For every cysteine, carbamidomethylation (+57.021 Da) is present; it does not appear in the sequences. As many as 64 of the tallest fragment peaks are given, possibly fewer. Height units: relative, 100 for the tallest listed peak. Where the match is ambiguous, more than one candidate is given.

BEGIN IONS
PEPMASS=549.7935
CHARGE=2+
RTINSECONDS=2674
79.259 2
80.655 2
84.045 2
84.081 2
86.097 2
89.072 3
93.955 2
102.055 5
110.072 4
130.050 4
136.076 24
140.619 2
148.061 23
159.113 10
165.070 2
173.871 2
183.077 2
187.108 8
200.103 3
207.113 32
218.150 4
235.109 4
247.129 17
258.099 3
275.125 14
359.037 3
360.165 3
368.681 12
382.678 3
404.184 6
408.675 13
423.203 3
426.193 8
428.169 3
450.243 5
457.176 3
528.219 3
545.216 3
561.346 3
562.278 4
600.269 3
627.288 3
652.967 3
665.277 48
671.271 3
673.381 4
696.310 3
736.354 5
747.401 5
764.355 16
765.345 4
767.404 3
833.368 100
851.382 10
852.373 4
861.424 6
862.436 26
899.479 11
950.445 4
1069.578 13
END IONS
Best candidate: AQPELAEAAAK [probable]
PTMs: none
Chemical formula: C47H79N13O17
Calculated mass: 1097.5717 Da
Intensity explained: 9%
Backbone bonds with an ion: 3 of 10
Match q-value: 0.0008
Neutral mass: 1097.572 Da
Residues whose order the peaks leave open: A1-Q2, P3-E4, L5-A9, A10-K11
Matched peaks: 218.150 y2, 673.381 y7, 899.479 y9, 450.243 y9 2+, 200.103 b2, 426.193 b4, 183.077 b2-NH3, 84.045 imm(E-H2O), 84.081 imm(K-NH3), 86.097 imm(L/I), 102.055 imm(E)

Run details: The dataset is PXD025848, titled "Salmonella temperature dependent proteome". The biological material was derived from Salmonella enterica subsp. enterica serovar Typhimurium str. 14028S. Sample details: strain: 14028s (NCTC 12023); genotype: wild type; material: whole cell lysate; treatment: growth temperature 20 °C; medium: LB medium. Protease for the digest: trypsin. Tandem mass spectra were obtained on Q Exactive.